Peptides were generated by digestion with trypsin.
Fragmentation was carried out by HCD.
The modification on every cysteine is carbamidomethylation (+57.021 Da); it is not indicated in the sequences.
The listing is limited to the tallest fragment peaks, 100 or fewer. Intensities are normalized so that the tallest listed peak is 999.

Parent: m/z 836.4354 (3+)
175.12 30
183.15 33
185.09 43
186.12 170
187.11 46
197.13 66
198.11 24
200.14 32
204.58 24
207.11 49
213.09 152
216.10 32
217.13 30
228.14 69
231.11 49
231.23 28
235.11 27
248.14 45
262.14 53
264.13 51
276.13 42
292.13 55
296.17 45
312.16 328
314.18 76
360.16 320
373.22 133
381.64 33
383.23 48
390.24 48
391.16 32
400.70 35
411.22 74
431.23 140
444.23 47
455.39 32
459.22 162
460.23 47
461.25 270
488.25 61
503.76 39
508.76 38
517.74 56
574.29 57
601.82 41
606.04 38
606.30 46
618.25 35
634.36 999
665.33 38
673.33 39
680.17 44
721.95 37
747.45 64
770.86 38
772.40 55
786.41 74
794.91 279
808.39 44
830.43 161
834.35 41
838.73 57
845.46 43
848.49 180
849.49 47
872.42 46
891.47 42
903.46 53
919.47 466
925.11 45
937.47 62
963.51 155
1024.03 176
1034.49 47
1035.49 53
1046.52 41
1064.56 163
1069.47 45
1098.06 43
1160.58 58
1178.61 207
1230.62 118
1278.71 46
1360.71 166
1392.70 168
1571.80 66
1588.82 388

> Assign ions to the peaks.
262.14	y2 +DK
390.24	y3 +K
634.36	y5 +PF
747.45	y6 +I
848.49	y7 +T
963.51	y8 +D
1064.56	y9 +T
1178.61	y10 +N
1392.70	y12 +DV
1588.82	y14 +PV
794.91	y14 2+
1024.03	y18 2+
186.12	b2 +GK
314.18	b3 +Q
461.25	b4 +F
673.33	b6 +PD
919.47	b8 +FV
460.23	b8 2+
508.76	b9 2+ +P
1230.62	b11 +VD
937.47	b17 2+
187.11	y3-NH3 2+
1160.58	y10-H2O
1571.80	y14-NH3
786.41	y14-NH3 2+
296.17	b3-H2O
444.23	b4-NH3
872.42	b16-NH3 2+
891.47	a8
830.43	parent-H2O 3+
185.09	int(PD-CO)
197.13	int(VP)
213.09	int(PD)
216.10	int(NT)
248.14	int(QF-CO)
276.13	int(QF)
312.16	int(PVD)
360.16	int(FPD)
373.22	int(PFK)
411.22	int(VPVD)
459.22	int(PDFV)
488.25	int(PFKD)

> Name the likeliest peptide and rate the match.
GKQFPDFVPVDVNTDTIPFKDK
Certainty: firm

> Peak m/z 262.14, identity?
Assignment for m/z 262.14: y2, i.e. the last 2 residues (DK), charge 1+.

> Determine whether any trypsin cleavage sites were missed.
2, on the C-terminal side of K2 and K20.

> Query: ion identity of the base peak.
The ion observed at m/z 634.36 is y5. It represents the last 5 residues (PFKDK), charge 1+.

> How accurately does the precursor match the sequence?
By calculation the m/z is 836.4321, which means an error of +4.0 ppm.